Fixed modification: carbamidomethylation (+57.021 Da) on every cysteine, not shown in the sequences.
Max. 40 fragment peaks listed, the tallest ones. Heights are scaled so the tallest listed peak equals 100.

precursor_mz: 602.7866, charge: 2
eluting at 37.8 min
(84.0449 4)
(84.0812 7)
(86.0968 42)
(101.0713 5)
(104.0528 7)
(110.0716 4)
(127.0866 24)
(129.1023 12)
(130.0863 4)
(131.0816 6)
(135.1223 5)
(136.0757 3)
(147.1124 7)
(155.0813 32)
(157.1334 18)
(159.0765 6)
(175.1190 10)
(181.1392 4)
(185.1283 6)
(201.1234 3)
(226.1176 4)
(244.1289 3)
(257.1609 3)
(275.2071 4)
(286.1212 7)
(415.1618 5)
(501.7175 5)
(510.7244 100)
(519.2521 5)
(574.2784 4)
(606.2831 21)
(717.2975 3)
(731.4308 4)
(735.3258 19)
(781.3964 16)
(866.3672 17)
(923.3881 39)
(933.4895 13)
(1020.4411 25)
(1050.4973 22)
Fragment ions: 175.1190 is y1 +R | 519.2521 is y4 +TQD | 606.2831 is y5 +S | 735.3258 is y6 +E | 866.3672 is y7 +M | 923.3881 is y8 +G | 1020.4411 is y9 +P | 510.7244 is y9++ | 185.1283 is b2 +AL | 501.7175 is y9-H2O++ | 157.1334 is a2 | 127.0866 is int. PG-CO | 155.0813 is int. PG | 286.1212 is int. PGM | 415.1618 is int. PGME | 84.0449 is imm(E-H2O) | 86.0968 is imm(L/I) | 101.0713 is imm(Q) | 104.0528 is imm(M)
Suggested sequence: ALPGMESTQDR
Certainty: confident
PTMs: none; Formula: C48H81N15O19S; Mass error: +2.7 ppm; Bonds covered: 7 of 10; Observed mass: 1203.559 Da

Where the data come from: organism=Homo sapiens. Sample conditions: strain: HCA2-hTert; material: primary fibroblasts; genotype: ATG7 knockout; treatment: heavy SILAC labeling (13C6 Arg, 13C6 Lys); time: 2 days of labeling; medium: SILAC MEM with 15% dialyzed FBS; setting: confluent quiescent culture. Acquired with HCD fragmentation.